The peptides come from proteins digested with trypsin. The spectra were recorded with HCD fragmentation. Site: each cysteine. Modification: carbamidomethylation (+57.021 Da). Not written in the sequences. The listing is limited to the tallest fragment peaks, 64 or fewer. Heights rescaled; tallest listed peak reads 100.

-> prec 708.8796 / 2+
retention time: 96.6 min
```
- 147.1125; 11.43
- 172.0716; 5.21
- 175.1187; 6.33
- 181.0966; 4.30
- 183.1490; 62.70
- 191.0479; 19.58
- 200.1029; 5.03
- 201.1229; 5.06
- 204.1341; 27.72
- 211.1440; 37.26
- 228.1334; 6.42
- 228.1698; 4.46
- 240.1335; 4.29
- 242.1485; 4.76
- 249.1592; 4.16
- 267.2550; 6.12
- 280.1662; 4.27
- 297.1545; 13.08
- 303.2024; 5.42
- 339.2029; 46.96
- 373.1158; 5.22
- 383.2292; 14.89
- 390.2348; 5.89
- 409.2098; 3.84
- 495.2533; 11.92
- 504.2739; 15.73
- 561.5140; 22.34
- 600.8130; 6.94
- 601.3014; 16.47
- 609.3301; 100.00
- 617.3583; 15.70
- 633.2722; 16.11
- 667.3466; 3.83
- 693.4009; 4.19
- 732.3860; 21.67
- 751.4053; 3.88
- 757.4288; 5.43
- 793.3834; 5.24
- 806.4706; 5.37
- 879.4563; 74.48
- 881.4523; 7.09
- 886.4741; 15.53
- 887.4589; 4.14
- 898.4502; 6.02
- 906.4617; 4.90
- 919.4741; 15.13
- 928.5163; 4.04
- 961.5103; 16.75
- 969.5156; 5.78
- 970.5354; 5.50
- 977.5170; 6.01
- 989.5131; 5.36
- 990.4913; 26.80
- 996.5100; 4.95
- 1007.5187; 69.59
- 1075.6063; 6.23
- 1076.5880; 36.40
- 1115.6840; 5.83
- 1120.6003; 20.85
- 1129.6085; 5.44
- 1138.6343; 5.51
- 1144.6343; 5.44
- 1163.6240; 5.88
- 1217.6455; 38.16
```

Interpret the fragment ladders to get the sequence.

Precursor m/z 708.8796 at 2+ works out to 1415.745 Da neutral mass.

y series, read from the C-terminus, starting from water plus a proton (19.018):
y1 147.1125: +128.0947 = K
y2 204.1341: +57.0216 = G
y3 303.2024: +99.0683 = V
y4 390.2348: +87.0324 = S
y5 504.2739: +114.0391 = N
y6 617.3583: +113.0844 = L/I
y7 732.3860: +115.0277 = D
y8 879.4563: +147.0703 = F
y9 1007.5187: +128.0624 = Q
y10 1120.6003: +113.0816 = L/I
y11 1217.6455: +97.0452 = P
Remainder from the last y ion to MH+: 199.11 = a gap, perhaps A + Q

In the b series, reading runs from the N-terminus and begins at a proton (1.007):
b2 200.1029: +199.0956 = a gap, perhaps A + Q
b3 297.1545: +97.0516 = P

That gives [gap 199.0956]PLQFDLNSVGK; these steps do not settle the rest. Read L as L or I.

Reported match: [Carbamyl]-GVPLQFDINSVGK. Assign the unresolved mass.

199.0956: [Carbamyl]-GV, 199.096 by calculation
Peptide mass: 1415.741 Da (calculated).

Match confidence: 99%
Identified fragments: 147.1125 -> y1 +K, 204.1341 -> y2 +G, 303.2024 -> y3 +V, 390.2348 -> y4 +S, 504.2739 -> y5 +N, 617.3583 -> y6 +I, 732.3860 -> y7 +D, 879.4563 -> y8 +F, 1007.5187 -> y9 +Q, 1120.6003 -> y10 +L, 1217.6455 -> y11 +P, 609.3301 -> y11++, 200.1029 -> b2 +[Carbamyl]-GV, 297.1545 -> b3 +P, 989.5131 -> y9-H2O, 990.4913 -> y9-NH3, 495.2533 -> y9-H2O++, 600.8130 -> y11-NH3++, 183.1490 -> internal-PL-CO, 211.1440 -> internal-PL, 228.1334 -> internal-IN, 242.1485 -> internal-LQ, 339.2029 -> internal-PLQ, 601.3014 -> internal-PLQFD